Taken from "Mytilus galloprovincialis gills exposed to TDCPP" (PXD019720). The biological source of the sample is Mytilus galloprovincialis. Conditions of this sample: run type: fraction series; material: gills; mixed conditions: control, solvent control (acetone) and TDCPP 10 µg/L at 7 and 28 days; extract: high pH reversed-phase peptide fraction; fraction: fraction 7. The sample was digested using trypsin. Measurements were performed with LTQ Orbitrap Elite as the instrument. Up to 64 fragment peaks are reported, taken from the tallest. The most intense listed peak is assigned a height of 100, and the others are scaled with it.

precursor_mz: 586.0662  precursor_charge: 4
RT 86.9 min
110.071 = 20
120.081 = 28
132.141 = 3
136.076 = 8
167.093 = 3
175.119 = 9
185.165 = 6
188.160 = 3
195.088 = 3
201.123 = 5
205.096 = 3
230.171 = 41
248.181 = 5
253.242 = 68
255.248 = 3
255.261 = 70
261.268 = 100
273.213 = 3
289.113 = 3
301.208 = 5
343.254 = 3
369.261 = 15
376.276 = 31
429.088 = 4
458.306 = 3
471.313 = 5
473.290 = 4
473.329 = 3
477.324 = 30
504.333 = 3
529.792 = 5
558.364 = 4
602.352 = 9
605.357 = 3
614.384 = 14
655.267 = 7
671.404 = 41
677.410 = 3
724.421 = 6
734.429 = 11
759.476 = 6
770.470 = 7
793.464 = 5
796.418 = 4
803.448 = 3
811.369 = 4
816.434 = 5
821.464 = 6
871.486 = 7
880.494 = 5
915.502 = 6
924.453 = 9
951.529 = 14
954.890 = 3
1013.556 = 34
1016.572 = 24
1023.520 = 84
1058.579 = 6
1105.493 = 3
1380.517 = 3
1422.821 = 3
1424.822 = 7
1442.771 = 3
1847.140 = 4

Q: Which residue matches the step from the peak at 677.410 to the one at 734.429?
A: The step is 57.019; glycine (G) has residue mass 57.021 and matches it.

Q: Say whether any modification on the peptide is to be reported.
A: Yes, specifically a TMT 6/10/11-plex tag on K22.

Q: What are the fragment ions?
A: y1 (376.276), y2 (477.324), y3 (614.384), y4 (671.404), y5 (770.470), y9 (1058.579), y9++ (529.792), b3 (369.261), b7 (677.410), b8 (734.429), b9 (821.464), b11 (1023.520), b9-H2O (803.448), b20-NH3++ (924.453), a2 (185.165), a9 (793.464), internal GGSS (289.113), Imm-H (110.071), Imm-F (120.081), whole tag (230.171)

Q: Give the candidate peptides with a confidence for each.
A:
* VLRPPGGGSSDIFGSGSVGHTK[+229.1629] (prob. 99%)

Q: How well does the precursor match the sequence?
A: Against the calculated m/z of 586.0670, the error is -1.4 ppm.

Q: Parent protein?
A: Microtubule-associated protein Jupiter (MGAL_10B036561, A0A8B6CE16), residues 374 to 395.

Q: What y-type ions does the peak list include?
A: y1, y2, y3, y4, y5 and y9.